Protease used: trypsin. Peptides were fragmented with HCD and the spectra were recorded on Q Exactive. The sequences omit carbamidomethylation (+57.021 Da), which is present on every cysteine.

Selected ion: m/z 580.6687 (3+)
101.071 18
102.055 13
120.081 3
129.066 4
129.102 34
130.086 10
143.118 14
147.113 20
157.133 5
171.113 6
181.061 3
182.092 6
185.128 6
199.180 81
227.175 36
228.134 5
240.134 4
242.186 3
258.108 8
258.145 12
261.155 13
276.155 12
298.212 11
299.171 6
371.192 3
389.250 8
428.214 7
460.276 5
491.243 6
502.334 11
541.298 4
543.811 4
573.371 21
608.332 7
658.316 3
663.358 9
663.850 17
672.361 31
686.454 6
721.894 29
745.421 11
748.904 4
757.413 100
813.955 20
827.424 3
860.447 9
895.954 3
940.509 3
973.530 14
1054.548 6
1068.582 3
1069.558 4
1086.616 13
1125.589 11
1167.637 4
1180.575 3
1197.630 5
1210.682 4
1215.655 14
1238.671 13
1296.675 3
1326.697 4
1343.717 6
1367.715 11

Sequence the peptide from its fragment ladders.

Neutral mass 1738.984 Da (precursor m/z 580.6687, 3+).

y series, C-terminal end first, starting from the mass of water plus a proton (19.018):
y1 147.113: +128.095 = K
y2 276.155: +129.042 = E
y4 460.276: +184.121 = a gap that may be A + L/I (this step gives no order)
y6 745.421: +285.145 = a gap that may be E + R, or V + W (this step gives no order)
y7 860.447: +115.026 = D
y8 973.530: +113.083 = L/I
y9 1086.616: +113.086 = L/I
y10 1215.655: +129.039 = E
y11 1343.717: +128.062 = Q
From: last y ion; to: whole peptide (MH+); difference: 396.27 = a gap, left open

b series, read from the N-terminus, starting from a proton (1.007):
b2 227.175: +226.168 = tentatively L/I + L/I
b3 298.212: +71.037 = A

Joining the ladders at b 298.212 and y 1343.717: 99.07 = V

Result: [226.168]AVQELLD[285.145][184.121]EK, incomplete where a mass is shown. L is written for L/I.

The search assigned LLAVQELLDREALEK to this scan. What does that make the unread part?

LL weighs 226.168, for the gap of 226.168.
RE weighs 285.144, for the gap of 285.145.
AL weighs 184.121, for the gap of 184.121.
The whole peptide comes to 1738.983 Da, against 1738.984 measured.

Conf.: 99%
Peak identities:
101.07	imm. Q
102.06	imm. E
129.10	y1-H2O+
130.09	y1-NH3+
143.12	AV-CO internal
147.11	y1+
157.13	LA-CO internal
171.11	AV internal
185.13	LA internal
199.18	a2+
227.18	b2+
228.13	VQ internal
258.11	QE internal
258.15	y2-H2O+
276.16	y2+
298.21	b3+
299.17	AVQ internal
371.19	QEL internal
428.21	AVQE internal
460.28	y4+
543.81	y9++
608.33	y10++
663.36	y11-H2O++
663.85	y11-NH3++
672.36	y11++
721.89	y12++
745.42	y6+
748.90	y13-NH3++
757.41	y13++
813.96	y14++
860.45	y7+
973.53	y8+
1086.62	y9+
1215.66	y10+
1326.70	y11-NH3+
1343.72	y11+